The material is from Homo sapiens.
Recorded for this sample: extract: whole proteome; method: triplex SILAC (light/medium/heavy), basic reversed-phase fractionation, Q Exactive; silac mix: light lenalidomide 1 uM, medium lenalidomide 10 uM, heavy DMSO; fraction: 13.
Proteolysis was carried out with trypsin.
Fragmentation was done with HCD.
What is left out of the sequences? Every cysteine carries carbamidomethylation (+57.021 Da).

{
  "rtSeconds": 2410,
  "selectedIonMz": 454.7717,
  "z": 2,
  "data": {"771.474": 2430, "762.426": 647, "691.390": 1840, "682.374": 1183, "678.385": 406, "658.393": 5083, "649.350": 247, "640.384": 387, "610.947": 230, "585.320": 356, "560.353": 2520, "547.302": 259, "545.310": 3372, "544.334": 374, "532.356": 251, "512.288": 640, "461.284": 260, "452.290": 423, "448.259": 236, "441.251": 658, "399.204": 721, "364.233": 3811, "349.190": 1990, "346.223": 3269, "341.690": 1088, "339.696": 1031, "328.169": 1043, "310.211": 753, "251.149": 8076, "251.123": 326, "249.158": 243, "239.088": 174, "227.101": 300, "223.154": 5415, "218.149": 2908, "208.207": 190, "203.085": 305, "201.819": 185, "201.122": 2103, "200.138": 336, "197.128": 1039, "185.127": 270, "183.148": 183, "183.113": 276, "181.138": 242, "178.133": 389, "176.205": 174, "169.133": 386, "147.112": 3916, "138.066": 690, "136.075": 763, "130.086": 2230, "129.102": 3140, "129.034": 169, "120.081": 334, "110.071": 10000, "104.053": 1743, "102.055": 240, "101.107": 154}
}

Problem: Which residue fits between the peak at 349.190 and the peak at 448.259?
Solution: The match is valine (V): gap 99.069, residue mass 99.068.

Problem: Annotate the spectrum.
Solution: y1+ +K at 147.11, y2+ +A at 218.15, y3+ +M at 349.19, y4+ +V at 448.26, y5+ +P at 545.31, y6+ +L at 658.39, y7+ +L at 771.47, b2+ +HL at 251.15, b3+ +L at 364.23, b4+ +P at 461.28, b5+ +V at 560.35, b6+ +M at 691.39, b7+ +A at 762.43, y1-H2O+ at 129.10, y1-NH3+ at 130.09, y2-H2O+ at 200.14, y2-NH3+ at 201.12, b3-H2O+ at 346.22, a2+ at 223.15, a5+ at 532.36, PV-CO internal at 169.13, PV internal at 197.13, MA internal at 203.09, LPV internal at 310.21, PVM internal at 328.17, PVMA internal at 399.20, LPVM internal at 441.25, Imm-K at 101.11, Imm-M at 104.05, Imm-H at 110.07

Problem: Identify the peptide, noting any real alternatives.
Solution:
1. HLLPVMAK: 0.99

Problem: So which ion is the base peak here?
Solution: The signal at m/z 110.071 is annotated Imm-H: the immonium ion of histidine.

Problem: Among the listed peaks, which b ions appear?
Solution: b2, b3, b4, b5, b6 and b7.